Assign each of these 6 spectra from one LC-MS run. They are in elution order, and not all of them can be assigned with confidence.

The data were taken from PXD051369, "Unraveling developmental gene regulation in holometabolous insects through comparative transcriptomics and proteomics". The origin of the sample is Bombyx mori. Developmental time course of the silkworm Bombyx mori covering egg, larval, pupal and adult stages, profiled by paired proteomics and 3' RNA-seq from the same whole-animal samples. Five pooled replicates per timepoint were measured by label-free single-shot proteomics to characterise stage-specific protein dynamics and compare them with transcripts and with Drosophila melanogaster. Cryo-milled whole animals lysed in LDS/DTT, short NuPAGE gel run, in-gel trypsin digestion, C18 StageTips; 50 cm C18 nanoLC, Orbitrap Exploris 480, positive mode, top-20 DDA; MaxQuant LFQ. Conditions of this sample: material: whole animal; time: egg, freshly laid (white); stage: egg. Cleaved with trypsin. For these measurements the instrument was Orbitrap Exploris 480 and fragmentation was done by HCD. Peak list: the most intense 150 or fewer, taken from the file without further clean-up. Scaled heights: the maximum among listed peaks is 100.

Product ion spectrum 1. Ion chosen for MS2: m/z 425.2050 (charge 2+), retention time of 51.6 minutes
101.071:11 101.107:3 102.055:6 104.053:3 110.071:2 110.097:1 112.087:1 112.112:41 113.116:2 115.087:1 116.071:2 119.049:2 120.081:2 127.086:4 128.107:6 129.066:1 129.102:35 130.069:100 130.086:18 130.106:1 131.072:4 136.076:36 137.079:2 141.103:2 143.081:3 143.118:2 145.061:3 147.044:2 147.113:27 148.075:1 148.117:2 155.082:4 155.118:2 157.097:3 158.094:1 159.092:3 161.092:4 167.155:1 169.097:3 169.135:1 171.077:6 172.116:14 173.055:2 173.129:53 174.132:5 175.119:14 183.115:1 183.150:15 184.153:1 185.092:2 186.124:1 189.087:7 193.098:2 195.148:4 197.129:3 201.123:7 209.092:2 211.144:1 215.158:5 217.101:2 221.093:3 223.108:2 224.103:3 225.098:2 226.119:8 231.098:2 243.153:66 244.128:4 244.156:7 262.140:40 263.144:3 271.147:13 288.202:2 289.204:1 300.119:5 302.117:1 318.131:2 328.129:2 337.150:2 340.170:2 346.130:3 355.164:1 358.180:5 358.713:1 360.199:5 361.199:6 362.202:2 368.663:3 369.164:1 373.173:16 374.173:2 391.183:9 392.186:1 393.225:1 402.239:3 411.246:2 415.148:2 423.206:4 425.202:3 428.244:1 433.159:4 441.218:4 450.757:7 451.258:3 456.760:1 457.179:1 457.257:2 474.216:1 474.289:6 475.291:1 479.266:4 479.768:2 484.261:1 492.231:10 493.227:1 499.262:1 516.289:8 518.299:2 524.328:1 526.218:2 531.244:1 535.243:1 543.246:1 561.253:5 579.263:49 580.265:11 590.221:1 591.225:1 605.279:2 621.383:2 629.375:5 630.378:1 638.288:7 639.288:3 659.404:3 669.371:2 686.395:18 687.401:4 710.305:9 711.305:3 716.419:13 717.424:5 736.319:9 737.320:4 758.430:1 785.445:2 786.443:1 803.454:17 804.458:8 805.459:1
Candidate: [Delta:H(2)C(2)]-IMSTEDK
Reliability: 0.80
Measured neutral mass: 848.395 Da
Fragment matches:
mz,ion
147.11,y1
262.14,y2
391.18,y3
492.23,y4
579.26,y5
710.31,y6
271.15,b2
358.18,b3
129.10,y1-H2O
130.09,y1-NH3
244.13,y2-H2O
373.17,y3-H2O
474.22,y4-H2O
561.25,y5-H2O
340.17,b3-H2O
441.22,b4-H2O
112.11,a1
243.15,a2
425.20,p(2+)
300.12,int. STE-H2O
318.13,int. STE
433.16,int. STED
101.11,immonium K
102.06,immonium E
104.05,immonium M
113.12,a1 M+1
130.11,y1-H2O M+1
148.12,y1 M+1
244.16,a2 M+1
263.14,y2 M+1
374.17,y3-H2O M+1
392.19,y3 M+1
580.27,y5 M+1
711.31,y6 M+1

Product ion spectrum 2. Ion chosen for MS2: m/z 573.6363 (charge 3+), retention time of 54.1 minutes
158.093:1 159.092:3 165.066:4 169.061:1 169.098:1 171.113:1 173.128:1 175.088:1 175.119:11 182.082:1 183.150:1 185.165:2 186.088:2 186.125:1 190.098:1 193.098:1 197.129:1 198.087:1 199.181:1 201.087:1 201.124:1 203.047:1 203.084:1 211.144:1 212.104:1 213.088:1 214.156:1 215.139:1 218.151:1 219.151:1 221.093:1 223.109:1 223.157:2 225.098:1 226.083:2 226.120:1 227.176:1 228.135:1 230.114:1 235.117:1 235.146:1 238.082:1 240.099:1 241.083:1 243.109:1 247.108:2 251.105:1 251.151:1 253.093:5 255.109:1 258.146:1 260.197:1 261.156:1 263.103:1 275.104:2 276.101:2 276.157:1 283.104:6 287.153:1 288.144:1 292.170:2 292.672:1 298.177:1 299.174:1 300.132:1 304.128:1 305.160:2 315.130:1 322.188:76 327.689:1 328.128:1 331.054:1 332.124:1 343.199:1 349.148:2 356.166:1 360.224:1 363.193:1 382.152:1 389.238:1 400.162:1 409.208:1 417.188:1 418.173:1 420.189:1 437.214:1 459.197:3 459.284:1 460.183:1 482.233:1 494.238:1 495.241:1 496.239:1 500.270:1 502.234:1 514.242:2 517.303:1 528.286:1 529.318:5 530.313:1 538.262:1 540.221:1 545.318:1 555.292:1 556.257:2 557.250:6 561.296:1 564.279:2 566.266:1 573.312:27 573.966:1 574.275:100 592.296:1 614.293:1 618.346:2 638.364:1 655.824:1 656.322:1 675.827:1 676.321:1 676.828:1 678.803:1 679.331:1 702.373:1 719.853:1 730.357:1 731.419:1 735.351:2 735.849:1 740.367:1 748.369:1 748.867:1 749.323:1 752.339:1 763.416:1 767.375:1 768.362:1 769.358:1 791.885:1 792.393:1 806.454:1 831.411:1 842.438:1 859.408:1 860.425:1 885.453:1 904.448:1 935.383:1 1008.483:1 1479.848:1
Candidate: KRNEMAEQLTQLEK picked at isotope +1
Reliability: 0.70
Measured neutral mass: 1717.887 Da (M+1 peak)
Fragment matches:
mz,ion
276.16,y2
389.24,y3
517.30,y4
618.35,y5
731.42,y6
528.29,b4
730.36,b6
859.41,b7
494.24,b8(2+)
258.15,y2-H2O
500.27,y4-NH3
592.30,b10-H2O(2+)
702.37,a6
831.41,a7

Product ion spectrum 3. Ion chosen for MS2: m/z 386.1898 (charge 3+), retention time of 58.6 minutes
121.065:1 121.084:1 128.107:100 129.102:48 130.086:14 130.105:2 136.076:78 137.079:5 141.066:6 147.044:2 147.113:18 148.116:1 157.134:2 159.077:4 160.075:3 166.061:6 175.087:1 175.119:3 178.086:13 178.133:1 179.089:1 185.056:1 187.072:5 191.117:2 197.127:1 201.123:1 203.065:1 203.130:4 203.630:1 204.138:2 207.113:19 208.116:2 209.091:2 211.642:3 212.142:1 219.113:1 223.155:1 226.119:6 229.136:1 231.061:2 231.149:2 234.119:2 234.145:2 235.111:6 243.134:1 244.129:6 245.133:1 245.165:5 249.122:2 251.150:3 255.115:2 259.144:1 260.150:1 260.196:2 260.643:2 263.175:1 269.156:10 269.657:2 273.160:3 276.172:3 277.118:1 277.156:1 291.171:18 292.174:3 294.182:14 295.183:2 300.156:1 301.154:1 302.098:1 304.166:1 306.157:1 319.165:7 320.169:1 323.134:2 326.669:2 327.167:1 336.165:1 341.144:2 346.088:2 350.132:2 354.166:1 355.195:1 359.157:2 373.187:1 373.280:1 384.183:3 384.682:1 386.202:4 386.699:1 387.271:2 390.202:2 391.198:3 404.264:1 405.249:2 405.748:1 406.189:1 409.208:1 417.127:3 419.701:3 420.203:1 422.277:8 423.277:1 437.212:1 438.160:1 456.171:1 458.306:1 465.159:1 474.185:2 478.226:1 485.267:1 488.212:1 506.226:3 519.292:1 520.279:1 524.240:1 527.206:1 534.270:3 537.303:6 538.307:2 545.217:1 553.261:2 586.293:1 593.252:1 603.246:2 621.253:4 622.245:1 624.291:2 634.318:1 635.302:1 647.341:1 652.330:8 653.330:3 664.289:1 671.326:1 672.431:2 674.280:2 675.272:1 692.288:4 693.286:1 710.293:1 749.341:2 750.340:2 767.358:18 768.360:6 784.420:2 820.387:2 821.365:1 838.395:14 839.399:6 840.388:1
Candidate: [Acetyl]-IYADDDKFK
Reliability: 0.80
Measured neutral mass: 1155.548 Da
Fragment matches:
mz,ion
147.11,y1
294.18,y2
422.28,y3
211.64,y3(2+)
537.30,y4
269.16,y4(2+)
652.33,y5
326.67,y5(2+)
767.36,y6
384.18,y6(2+)
838.40,y7
419.70,y7(2+)
319.17,b2
390.20,b3
129.10,y1-H2O
130.09,y1-NH3
276.17,y2-H2O
277.16,y2-NH3
404.26,y3-H2O
405.25,y3-NH3
203.13,y3-NH3(2+)
519.29,y4-H2O
520.28,y4-NH3
260.15,y4-H2O(2+)
260.64,y4-NH3(2+)
634.32,y5-H2O
635.30,y5-NH3
749.34,y6-H2O
820.39,y7-H2O
821.37,y7-NH3
301.15,b2-H2O
128.11,a1
291.17,a2
159.08,int. AD-CO
187.07,int. AD
203.07,int. DD-CO
231.06,int. DD
244.13,int. DK
302.10,int. ADD
346.09,int. DDD
350.13,int. YAD
359.16,int. DDK
391.20,int. DKF
417.13,int. ADDD
465.16,int. YADD
474.19,int. DDDK
506.23,int. DDKF
136.08,immonium Y
130.11,y1-H2O M+1
137.08,immonium Y M+1
148.12,y1 M+1
203.63,y3-NH3(2+) M+1
212.14,y3(2+) M+1
245.13,int. DK M+1
269.66,y4(2+) M+1
292.17,a2 M+1
295.18,y2 M+1
320.17,b2 M+1
327.17,y5(2+) M+1
384.68,y6(2+) M+1
420.20,y7(2+) M+1
423.28,y3 M+1
538.31,y4 M+1
653.33,y5 M+1
750.34,y6-H2O M+1
768.36,y6 M+1
839.40,y7 M+1

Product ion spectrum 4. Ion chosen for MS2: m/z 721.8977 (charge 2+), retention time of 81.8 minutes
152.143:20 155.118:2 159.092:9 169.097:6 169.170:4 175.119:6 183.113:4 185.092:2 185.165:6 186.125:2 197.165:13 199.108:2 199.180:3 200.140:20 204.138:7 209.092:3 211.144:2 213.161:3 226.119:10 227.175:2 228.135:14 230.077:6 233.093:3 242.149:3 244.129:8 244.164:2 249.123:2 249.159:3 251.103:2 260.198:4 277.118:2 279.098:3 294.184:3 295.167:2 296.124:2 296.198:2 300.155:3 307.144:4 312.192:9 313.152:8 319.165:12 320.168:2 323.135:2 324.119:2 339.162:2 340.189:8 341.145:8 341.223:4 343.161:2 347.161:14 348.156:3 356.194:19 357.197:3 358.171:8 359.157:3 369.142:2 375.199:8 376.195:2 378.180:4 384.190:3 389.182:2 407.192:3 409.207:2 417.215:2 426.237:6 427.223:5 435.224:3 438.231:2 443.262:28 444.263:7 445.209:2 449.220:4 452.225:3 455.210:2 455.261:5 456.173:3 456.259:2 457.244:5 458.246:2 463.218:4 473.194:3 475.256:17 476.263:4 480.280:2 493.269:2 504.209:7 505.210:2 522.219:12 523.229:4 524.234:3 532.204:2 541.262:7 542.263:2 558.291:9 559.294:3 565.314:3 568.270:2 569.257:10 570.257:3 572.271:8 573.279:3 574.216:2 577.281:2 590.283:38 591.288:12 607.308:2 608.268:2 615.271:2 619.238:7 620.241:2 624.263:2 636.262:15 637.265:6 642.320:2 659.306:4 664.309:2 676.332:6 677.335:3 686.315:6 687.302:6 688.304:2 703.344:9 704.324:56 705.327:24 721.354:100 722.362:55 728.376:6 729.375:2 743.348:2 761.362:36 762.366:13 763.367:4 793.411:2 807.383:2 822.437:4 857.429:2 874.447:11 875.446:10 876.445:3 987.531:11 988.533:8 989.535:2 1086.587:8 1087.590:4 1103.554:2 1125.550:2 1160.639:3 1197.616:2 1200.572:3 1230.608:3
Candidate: NLQVLLPSQAAC[Carbamidomethyl]K picked at isotope +1
Reliability: 0.99
Monoisotopic mass: 1440.7759 Da
Intensity explained: 20%
Measured neutral mass: 1441.781 Da (M+1 peak)
Residues whose order the peaks leave open: N1-L2, C12-K13
Fragment matches:
mz,ion
307.14,y2
378.18,y3
449.22,y4
577.28,y5
664.31,y6
761.36,y7
874.45,y8
987.53,y9
228.14,b2
356.19,b3
455.26,b4
743.35,y7-H2O
438.23,b4-NH3
200.14,a2
313.15,int. PSQ
358.17,int. SQAA
384.19,int. PSQA
426.24,int. LPSQ
357.20,b3 M+1
762.37,y7 M+1
763.37,y7 M+2
875.45,y8 M+1
876.45,y8 M+2
988.53,y9 M+1
989.54,y9 M+2

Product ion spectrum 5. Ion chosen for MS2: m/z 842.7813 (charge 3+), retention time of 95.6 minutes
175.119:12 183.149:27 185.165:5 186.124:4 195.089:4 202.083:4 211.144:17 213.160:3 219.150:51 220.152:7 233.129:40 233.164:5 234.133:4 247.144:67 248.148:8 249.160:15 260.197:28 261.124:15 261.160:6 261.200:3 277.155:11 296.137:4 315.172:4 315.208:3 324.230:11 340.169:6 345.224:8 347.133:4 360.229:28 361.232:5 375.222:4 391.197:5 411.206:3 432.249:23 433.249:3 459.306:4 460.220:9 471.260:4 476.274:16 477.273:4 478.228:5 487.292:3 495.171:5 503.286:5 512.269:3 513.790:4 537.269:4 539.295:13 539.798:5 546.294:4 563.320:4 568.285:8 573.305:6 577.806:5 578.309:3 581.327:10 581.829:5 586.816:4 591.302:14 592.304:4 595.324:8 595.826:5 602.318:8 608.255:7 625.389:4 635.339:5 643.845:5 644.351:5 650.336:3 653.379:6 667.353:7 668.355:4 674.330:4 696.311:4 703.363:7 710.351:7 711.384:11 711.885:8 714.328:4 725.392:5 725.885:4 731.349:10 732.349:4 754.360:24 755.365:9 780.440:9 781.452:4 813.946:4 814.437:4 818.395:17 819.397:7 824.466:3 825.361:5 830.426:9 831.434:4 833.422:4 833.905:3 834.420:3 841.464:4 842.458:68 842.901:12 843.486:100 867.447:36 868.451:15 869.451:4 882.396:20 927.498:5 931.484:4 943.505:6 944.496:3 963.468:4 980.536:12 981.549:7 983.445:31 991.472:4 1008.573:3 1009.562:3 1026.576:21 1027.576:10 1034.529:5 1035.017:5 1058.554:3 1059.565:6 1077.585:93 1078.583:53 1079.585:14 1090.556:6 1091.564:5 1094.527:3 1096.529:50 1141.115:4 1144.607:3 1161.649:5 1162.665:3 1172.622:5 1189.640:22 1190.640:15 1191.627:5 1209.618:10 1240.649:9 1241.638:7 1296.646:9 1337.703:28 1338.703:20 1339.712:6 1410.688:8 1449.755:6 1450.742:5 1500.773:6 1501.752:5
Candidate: VFLVGHTSK[Carbamidomethyl]YPYPILYDTDLK
Reliability: 0.65
Measured neutral mass: 2525.322 Da
Fragment matches:
mz,ion
260.20,y2
375.22,y3
476.27,y4
591.30,y5
754.36,y6
867.45,y7
980.54,y8
1077.59,y9
539.30,y9(2+)
1240.65,y10
1337.70,y11
1500.77,y12
1034.53,y17(2+)
247.14,b2
360.23,b3
653.38,b6
1026.58,b9
513.79,b9(2+)
1189.64,b10
595.32,b10(2+)
643.85,b11(2+)
1449.76,b12
1059.57,y9-H2O
1008.57,b9-H2O
1172.62,b10-NH3
586.82,b10-NH3(2+)
635.34,b11-NH3(2+)
219.15,a2
1161.65,a10
183.15,int. PI-CO
185.17,int. LV-CO
195.09,int. GH
211.14,int. PI
213.16,int. LV
233.13,int. YP-CO
233.16,int. FL-CO
249.16,int. LY-CO
261.12,int. YP
261.16,int. FL
277.16,int. LY
296.14,int. GHT
324.23,int. PIL
471.26,int. PYPI
487.29,int. YPIL
495.17,int. YDTD
537.27,int. TSK[Carbamidomethyl]Y
602.32,int. PILYD
220.15,a2 M+1
234.13,int. YP-CO M+1
248.15,b2 M+1
261.20,y2 M+1
361.23,b3 M+1
477.27,y4 M+1
539.80,y9(2+) M+1
592.30,y5 M+1
595.83,b10(2+) M+1
644.35,b11(2+) M+1
755.37,y6 M+1
868.45,y7 M+1
869.45,y7 M+2
1027.58,b9 M+1
1078.58,y9 M+1
1079.59,y9 M+2
1190.64,b10 M+1
1338.70,y11 M+1
1339.71,y11 M+2

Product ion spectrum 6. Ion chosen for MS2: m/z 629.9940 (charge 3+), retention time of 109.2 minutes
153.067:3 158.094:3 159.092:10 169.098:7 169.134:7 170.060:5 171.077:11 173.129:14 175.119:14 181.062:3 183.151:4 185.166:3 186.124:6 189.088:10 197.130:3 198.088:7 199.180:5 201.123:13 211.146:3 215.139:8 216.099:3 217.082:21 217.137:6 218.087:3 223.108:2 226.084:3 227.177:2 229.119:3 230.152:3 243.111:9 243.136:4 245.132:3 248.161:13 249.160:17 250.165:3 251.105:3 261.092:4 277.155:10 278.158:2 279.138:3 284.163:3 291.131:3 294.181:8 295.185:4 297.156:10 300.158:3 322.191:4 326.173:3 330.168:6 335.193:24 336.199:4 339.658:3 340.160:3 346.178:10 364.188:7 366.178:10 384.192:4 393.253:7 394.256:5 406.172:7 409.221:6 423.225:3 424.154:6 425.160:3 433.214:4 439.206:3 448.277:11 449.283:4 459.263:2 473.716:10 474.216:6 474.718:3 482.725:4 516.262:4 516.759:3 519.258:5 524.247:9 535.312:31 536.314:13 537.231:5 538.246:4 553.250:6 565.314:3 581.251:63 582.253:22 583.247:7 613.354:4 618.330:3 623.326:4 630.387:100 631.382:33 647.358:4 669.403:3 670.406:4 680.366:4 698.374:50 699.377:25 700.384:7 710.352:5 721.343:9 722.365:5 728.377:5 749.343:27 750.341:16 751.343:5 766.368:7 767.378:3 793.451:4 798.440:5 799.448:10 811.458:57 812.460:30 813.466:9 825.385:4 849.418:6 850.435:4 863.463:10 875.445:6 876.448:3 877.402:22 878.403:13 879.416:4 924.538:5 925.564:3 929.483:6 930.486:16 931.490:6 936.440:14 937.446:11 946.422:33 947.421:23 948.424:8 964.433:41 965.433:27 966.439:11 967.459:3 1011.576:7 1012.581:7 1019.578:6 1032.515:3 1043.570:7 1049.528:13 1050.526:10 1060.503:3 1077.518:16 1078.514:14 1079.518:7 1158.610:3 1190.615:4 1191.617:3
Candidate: AEAMRPAQSILYSLSTK + a sodium ion in place of a proton (+21.982 Da) (site open)
Reliability: 0.90
Measured neutral mass: 1886.960 Da
Fragment matches:
mz,ion
248.16,y2
335.19,y3
448.28,y4
535.31,y5
698.37,y6
811.46,y7
924.54,y8
1011.58,y9
581.25,b5
291.13,b5(2+)
339.66,b6(2+)
749.34,b7
877.40,b8
439.21,b8(2+)
964.43,b9
482.73,b9(2+)
1077.52,b10
1190.62,b11
230.15,y2-H2O
159.09,y3-H2O(2+)
680.37,y6-H2O
793.45,y7-H2O
946.42,b9-H2O
473.72,b9-H2O(2+)
1060.50,b10-NH3
721.34,a7
936.44,a9
1049.53,a10
169.10,int. PA
171.08,int. ST-H2O
173.13,int. SI-CO
189.09,int. ST
198.09,int. QS-H2O
199.18,int. IL-CO
201.12,int. SI
216.10,int. QS
223.11,int. YS-CO
227.18,int. IL
249.16,int. LY-CO
251.11,int. YS
277.16,int. LY
297.16,int. PAQ
346.18,int. LYS-H2O
364.19,int. LYS
384.19,int. PAQS
250.17,int. LY-CO M+1
278.16,int. LY M+1
336.20,y3 M+1
449.28,y4 M+1
474.22,b9-H2O(2+) M+1
474.72,b9-H2O(2+) M+2
536.31,y5 M+1
582.25,b5 M+1
699.38,y6 M+1
700.38,y6 M+2
750.34,b7 M+1
751.34,b7 M+2
812.46,y7 M+1
813.47,y7 M+2
878.40,b8 M+1
937.45,a9 M+1
947.42,b9-H2O M+1
948.42,b9-H2O M+2
965.43,b9 M+1
966.44,b9 M+2
1012.58,y9 M+1
1050.53,a10 M+1
1078.51,b10 M+1
1079.52,b10 M+2
1191.62,b11 M+1